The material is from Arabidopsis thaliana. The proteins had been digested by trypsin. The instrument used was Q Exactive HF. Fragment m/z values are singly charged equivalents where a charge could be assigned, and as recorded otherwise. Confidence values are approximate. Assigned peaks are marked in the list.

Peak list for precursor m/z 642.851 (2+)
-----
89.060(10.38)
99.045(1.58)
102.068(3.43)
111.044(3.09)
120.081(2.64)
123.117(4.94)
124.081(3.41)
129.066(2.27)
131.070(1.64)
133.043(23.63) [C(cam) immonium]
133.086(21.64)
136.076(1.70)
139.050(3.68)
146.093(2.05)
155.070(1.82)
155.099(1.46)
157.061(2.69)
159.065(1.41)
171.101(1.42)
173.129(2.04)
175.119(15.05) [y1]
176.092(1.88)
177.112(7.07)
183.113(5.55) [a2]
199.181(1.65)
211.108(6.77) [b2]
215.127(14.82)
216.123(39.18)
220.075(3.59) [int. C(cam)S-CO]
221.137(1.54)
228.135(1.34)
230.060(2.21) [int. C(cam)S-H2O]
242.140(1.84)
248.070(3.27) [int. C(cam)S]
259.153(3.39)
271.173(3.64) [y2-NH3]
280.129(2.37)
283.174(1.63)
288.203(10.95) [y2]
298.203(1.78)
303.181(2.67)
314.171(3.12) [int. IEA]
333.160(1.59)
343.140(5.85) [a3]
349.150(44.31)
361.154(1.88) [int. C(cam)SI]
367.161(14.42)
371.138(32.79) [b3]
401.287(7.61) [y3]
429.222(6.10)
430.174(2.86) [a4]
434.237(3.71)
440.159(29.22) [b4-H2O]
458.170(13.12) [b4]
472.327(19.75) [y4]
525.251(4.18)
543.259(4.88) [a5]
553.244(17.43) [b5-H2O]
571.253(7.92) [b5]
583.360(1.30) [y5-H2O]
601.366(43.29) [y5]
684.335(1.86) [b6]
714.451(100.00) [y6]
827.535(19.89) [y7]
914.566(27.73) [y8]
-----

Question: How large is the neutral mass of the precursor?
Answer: The neutral mass is 1283.687 Da, from (m/z − 1.00728) × 2.

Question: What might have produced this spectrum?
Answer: (pyro)-QVC(cam)SIIEALIR (prob. 99%)